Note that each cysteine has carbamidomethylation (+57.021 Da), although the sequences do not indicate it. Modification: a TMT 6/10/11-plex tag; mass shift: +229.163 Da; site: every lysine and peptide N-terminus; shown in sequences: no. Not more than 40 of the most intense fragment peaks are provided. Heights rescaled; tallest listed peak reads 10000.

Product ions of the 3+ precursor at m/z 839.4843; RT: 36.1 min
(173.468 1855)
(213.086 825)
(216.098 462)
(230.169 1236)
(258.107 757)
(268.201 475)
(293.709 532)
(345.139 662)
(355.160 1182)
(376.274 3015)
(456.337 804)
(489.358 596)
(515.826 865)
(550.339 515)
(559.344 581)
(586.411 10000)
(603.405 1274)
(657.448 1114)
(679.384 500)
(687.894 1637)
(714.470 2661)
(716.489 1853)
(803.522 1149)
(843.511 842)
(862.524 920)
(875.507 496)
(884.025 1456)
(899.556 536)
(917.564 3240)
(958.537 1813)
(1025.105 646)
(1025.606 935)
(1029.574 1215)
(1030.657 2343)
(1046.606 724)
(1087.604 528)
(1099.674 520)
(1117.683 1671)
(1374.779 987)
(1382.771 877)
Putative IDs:
1. LIFLSNLSQELADEGAPLK, 0.99
Precursor mass error: +0.3 ppm
Explained intensity: 71%
Backbone bonds with an ion: 16 of 18
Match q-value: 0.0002
Protein: Putative ubiquitin fusion degradation protein (CTHT_0001560, G0RZ35)
Location: 163-181
Protein's organism: Chaetomium thermophilum
Precursor neutral mass: 2515.431 Da
Labelled peaks: 216.098 -> SQ internal; 230.169 -> whole tag; 258.107 -> QE internal; 293.709 -> y3^2; 345.139 -> SQE internal; 355.160 -> EGAP internal; 376.274 -> y1; 456.337 -> b2; 489.358 -> y2; 586.411 -> y3; 603.405 -> b3; 657.448 -> y4; 714.470 -> y5; 716.489 -> b4; 803.522 -> b5; 843.511 -> y6; 899.556 -> b6-H2O; 917.564 -> b6; 958.537 -> y7; 1029.574 -> y8; 1087.604 -> y18^2; 1099.674 -> b8-H2O; 1117.683 -> b8; 1374.779 -> b10

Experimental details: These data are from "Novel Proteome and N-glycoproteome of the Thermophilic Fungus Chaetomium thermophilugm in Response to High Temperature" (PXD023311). The biological material was derived from Thermochaetoides thermophila. The sample: strain: CGMCC 3.17990; material: mycelium; medium: CCM medium; time: 3 days growth; temperature: 30, 50 and 55 °C mixed in one TMT set; fraction: 9. Protease used: trypsin. Precursors were fragmented using HCD; instrument: Q Exactive Plus.